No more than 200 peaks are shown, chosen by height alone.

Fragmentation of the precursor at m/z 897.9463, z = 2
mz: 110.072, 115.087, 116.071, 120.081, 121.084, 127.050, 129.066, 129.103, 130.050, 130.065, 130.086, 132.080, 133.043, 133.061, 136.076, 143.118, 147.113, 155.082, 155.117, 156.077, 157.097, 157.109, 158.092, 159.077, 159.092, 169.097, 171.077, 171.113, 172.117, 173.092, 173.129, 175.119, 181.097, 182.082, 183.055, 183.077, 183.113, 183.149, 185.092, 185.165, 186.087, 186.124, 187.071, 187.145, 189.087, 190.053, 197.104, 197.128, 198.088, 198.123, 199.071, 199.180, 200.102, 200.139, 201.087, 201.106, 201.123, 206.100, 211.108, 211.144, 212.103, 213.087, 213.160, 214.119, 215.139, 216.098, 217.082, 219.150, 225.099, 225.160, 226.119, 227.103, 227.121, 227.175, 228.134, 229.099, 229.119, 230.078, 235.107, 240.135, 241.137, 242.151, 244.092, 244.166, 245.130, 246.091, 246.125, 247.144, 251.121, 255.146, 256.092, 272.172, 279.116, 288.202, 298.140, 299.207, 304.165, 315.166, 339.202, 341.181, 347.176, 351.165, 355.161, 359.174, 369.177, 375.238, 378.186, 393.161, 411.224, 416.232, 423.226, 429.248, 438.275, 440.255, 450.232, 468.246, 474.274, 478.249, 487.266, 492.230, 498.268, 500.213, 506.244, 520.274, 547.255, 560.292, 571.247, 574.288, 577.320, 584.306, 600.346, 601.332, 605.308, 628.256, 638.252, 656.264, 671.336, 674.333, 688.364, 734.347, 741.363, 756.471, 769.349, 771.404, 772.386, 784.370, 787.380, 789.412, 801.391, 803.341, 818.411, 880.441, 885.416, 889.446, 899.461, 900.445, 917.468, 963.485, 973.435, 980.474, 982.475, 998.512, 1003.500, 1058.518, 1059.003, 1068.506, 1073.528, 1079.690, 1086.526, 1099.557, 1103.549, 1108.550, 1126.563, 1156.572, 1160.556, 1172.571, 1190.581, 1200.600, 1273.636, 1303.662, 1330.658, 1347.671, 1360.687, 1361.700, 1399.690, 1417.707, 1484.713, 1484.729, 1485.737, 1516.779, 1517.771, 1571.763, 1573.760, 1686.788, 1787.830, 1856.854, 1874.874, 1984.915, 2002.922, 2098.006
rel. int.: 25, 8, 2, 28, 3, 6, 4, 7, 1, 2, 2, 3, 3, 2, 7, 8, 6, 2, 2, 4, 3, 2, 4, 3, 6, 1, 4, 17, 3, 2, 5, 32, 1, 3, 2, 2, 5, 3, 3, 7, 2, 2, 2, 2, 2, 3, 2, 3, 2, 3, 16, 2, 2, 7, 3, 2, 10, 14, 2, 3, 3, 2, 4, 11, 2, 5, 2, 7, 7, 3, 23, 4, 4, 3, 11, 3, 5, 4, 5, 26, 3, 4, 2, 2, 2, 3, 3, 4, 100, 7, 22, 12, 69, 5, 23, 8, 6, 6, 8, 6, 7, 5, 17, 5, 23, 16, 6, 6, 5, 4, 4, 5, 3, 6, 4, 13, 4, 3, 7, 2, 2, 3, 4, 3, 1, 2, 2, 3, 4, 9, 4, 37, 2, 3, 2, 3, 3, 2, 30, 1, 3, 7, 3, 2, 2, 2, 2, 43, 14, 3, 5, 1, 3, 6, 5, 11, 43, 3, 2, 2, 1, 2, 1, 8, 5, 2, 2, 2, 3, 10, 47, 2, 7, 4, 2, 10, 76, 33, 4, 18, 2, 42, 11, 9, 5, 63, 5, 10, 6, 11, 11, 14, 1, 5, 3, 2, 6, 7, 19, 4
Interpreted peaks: y1 +R = 175.12, y2 +L = 288.20, y3 +S = 375.24, y5 +PE = 601.33, y6 +S = 688.36, y7 +T = 789.41, y8 +Q = 917.47, y9 +W = 1103.55, y10 +S = 1190.58, y11 +L = 1303.66, y12 +G = 1360.69, y13 +G = 1417.71, y14 +V = 1516.78, b2 +MF = 279.12, b3 +V = 378.19, b5 +GG = 492.23, b6 +L = 605.31, y1-H2O = 157.11, y1-NH3 = 158.09, y5-NH3 = 584.31, y6-NH3 = 671.34, y7-H2O = 771.40, y7-NH3 = 772.39, y8-NH3 = 900.45, y8-H2O++ = 450.23, y9-NH3 = 1086.53, y10-H2O = 1172.57, y13-H2O = 1399.69, b7-H2O = 674.33, a2 = 251.12, a6 = 577.32, internal VG-CO = 129.10, internal GL-CO = 143.12, internal VG = 157.10, internal TS-H2O = 171.08, internal GL = 171.11, internal LS-CO = 173.13, internal LS-H2O = 183.11, internal SP = 185.09, internal TS = 189.09, internal ES-H2O = 199.07, internal LS = 201.12, internal VGG = 214.12, internal ES = 217.08, internal FV-CO = 219.15, internal PE = 227.10, internal GGL = 228.13, internal FV = 247.14, internal FVG = 304.17, internal GGLS = 315.17, immonium F = 120.08, immonium W = 159.09, immonium F isotope = 121.08, internal GL isotope = 172.12, y12 isotope = 1361.70, y14 isotope = 1517.77
Proposed peptide: MFVGGLSWQTSPESLR
Confidence: 99%
Runners-up: none found
PTMs: none
Elemental formula: C80H123N21O24S
Precursor error: +0.6 ppm
Cleavages seen: 13 of 15
Stretches of unproven order: M1-F2, P12-E13

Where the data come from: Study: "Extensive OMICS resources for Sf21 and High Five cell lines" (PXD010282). The study covers Spodoptera frugiperda and Trichoplusia ni. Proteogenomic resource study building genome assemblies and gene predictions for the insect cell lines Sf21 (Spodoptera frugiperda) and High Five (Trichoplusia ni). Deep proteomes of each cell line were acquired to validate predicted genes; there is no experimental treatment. Enzyme: trypsin. Peaks come from MaxQuant's processed lists, in which most multiply charged fragments are given as 1+.